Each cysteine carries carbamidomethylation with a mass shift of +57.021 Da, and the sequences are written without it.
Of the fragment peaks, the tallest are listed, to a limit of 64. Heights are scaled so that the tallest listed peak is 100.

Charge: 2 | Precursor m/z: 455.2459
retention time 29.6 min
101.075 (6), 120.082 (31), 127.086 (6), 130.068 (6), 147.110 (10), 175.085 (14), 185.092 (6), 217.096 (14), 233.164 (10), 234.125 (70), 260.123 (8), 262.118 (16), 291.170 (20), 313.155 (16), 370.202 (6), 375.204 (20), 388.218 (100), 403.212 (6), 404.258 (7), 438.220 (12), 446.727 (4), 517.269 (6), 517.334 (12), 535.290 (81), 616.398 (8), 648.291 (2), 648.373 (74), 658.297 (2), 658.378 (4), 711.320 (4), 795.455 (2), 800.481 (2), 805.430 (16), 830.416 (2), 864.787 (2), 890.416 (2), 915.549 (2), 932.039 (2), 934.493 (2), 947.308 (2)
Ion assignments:
* 120.082 = imm. F
* 147.110 = y1
* 185.092 = internal PS
* 234.125 = a2
* 262.118 = b2
* 291.170 = y3
* 370.202 = y4-18
* 375.204 = b3
* 388.218 = y4
* 446.727 = precursor-17^2+
* 517.269 = y5-18
* 535.290 = y5
* 648.373 = y6
* 795.455 = y7
Assignment: NFLFPSGK (prob. 99%)
Intensity explained: 73%; Bond coverage: 6 of 7; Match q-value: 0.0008; Source protein: Large ribosomal subunit protein bL9c (LOC101512971, A0A1S2YKL4); Protein positions: 79-86; Organism: Cicer arietinum; Measured neutral mass: 908.477 Da

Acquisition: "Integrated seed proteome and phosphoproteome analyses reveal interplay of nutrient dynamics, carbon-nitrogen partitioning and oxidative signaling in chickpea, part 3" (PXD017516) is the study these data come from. This one is from Cicer arietinum. Proteolytic enzyme: trypsin. Spectra were acquired on TripleTOF 6600.